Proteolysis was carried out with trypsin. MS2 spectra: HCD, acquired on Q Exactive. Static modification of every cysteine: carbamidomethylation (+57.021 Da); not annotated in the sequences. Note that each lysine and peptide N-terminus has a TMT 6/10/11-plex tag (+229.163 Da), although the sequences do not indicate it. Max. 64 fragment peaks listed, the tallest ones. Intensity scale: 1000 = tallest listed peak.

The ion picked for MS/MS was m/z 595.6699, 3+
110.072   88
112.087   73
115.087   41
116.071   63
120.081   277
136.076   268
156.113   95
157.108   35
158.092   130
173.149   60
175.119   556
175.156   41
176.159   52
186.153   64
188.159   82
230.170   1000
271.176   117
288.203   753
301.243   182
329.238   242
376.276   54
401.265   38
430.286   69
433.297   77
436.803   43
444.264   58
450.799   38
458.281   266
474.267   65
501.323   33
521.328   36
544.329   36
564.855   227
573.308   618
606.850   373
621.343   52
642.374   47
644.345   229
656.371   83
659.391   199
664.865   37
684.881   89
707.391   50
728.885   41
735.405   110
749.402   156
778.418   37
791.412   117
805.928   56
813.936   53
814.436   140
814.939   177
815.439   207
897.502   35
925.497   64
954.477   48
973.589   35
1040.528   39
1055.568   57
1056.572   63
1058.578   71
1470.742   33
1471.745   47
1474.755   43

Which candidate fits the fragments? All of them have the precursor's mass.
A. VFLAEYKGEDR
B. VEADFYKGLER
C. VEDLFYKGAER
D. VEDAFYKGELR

Selected: D, VEDAFYKGELR. Compare the matched b and y ions: 3 for A, 10 for B, 6 for C and 14 for D.

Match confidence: 0.99
Fragment ions: R-NH3 immonium 112.087 | F immonium 120.081 | Y immonium 136.076 | y1-H2O 157.108 | y1-NH3 158.092 | y1 175.119 | tag ion 230.170 | y2-NH3 271.176 | y2 288.203 | a1 301.243 | b1 329.238 | a2 430.286 | b2 458.281 | y4 474.267 | internal-YK 521.328 | internal-KGE 544.329 | b3 573.308 | y8^2 606.850 | b4 644.345 | b7^2 656.371 | b8^2 684.881 | internal-YKGE 707.391 | y10^2 728.885 | b9^2 749.402 | b5 791.412 | b6 954.477